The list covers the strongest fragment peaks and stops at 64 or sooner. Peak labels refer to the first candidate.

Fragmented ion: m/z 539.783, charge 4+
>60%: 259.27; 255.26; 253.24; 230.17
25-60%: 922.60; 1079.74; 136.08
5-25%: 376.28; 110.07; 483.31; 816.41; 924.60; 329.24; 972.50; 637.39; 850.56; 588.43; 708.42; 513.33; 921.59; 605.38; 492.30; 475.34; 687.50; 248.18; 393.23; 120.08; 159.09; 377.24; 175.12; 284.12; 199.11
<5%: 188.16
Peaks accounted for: 175.12: y1 +R, 816.41: y7, 972.50: y9 +GV, 329.24: b1 +[TMT6plex]-V, 483.31: b3 +PG, 637.39: b5 +PG, 708.42: b6 +A, 284.12: int PEG, 110.07: imm H, 120.08: imm F, 136.08: imm Y, 230.17: whole tag
Candidate: [TMT6plex]-VPGPGAYSPEGVGQTAHFR (confidence 0.90)
Modifications: a TMT 6/10/11-plex tag on the N-terminus
Calculated mass: 2155.1013 Da
Explained intensity: 30%
Bonds covered: 7 of 18
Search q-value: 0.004
Residues the ladder does not order: P2-G3, P4-G5, Y7-E10, G11-V12, G13-F18

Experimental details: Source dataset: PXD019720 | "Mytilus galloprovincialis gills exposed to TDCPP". Species of origin: Mytilus galloprovincialis. Sample conditions: run type: fraction series; material: gills; mixed conditions: control, solvent control (acetone) and TDCPP 10 µg/L at 7 and 28 days; extract: high pH reversed-phase peptide fraction; fraction: fraction 7. Protein cleavage by trypsin. MS instrument: LTQ Orbitrap Elite.